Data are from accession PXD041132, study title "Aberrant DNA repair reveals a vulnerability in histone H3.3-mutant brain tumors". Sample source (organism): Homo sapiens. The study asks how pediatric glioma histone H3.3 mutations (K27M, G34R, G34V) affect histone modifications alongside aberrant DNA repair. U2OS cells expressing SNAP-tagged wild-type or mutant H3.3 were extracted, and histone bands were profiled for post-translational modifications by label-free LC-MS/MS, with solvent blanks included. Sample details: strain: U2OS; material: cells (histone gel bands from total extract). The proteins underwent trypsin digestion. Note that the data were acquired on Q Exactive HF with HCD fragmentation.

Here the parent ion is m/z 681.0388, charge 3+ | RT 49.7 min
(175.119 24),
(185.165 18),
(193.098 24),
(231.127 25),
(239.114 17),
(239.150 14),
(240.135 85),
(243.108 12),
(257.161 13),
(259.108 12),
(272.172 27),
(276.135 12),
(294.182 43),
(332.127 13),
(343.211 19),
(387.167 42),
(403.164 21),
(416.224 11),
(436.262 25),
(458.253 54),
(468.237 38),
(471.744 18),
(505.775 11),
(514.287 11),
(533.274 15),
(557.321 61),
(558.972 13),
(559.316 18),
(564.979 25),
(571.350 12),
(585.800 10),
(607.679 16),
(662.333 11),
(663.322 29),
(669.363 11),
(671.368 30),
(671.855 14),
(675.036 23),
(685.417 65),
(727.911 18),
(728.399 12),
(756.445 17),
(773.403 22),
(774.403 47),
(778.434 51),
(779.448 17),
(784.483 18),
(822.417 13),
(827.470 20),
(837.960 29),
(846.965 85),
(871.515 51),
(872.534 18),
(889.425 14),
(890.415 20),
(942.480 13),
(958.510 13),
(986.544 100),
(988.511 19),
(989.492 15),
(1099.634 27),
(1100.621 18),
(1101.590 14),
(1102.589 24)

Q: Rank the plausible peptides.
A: GYKHTLNQIDSVKVWPR (99%)

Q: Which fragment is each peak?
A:
175.119	y1
272.172	y2
458.253	y3
557.321	y4
685.417	y5
343.211	y5 2+
784.483	y6
871.515	y7
436.262	y7 2+
986.544	y8
1099.634	y9
671.368	y11 2+
727.911	y12 2+
778.434	y13 2+
846.965	y14 2+
564.979	y14 3+
607.679	y15 3+
942.480	b8
471.744	b8 2+
585.800	b10 2+
837.960	y14-H2O 2+
468.237	b4-H2O
193.098	a2
675.036	prec-H2O 3+
239.114	internal HT
243.108	internal NQ